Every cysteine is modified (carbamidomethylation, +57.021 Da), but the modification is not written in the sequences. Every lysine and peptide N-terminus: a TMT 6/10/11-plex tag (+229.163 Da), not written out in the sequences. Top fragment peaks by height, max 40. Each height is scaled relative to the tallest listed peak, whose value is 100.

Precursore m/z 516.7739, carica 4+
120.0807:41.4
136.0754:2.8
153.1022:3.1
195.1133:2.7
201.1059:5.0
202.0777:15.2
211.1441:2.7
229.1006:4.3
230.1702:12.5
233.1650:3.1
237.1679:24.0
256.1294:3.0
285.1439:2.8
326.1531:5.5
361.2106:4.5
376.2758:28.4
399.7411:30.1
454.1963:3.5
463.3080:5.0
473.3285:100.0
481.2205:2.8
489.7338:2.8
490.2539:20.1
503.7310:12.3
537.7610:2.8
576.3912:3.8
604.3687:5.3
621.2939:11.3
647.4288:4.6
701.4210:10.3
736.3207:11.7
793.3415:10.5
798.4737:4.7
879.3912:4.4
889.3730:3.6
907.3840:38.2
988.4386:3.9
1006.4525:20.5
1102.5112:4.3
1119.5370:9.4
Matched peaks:
376.2758	y1
473.3285	y2
237.1679	y2^2
604.3687	y3
701.4210	y4
798.4737	y5
399.7411	y5^2
361.2106	b1
490.2539	b2
621.2939	b3
736.3207	b4
793.3415	b5
907.3840	b6
1006.4525	b7
1119.5370	b8
889.3730	b6-H2O
988.4386	b7-H2O
1102.5112	b8-NH3
879.3912	a6
195.1133	internal-PP
201.1059	internal-PM-CO
229.1006	internal-PM
326.1531	internal-PPM
120.0807	immonium F
230.1702	tag ion
Top hit: MEMDGNVLFPPMPK
Conf.: 99%
Modified residues: only the fixed ones
Molecular formula: C87[13C]8H152N18[15N]2O24S3
Error: +0.3 ppm
Backbone bonds with an ion: 13 of 13
Protein match: Damage-inducible protein DinB (EU348_10915, A0A411DMR8)
Stretches of unproven order: none

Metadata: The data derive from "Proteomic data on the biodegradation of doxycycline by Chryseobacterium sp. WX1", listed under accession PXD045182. The sample material stems from Chryseobacterium sp. P567. Sample conditions: strain: WX1; material: cells; time: 24 h; medium: doxycycline degradation medium. Peptides were generated by digestion with trypsin. The instrument was Orbitrap Exploris 480, and the fragmentation method was HCD.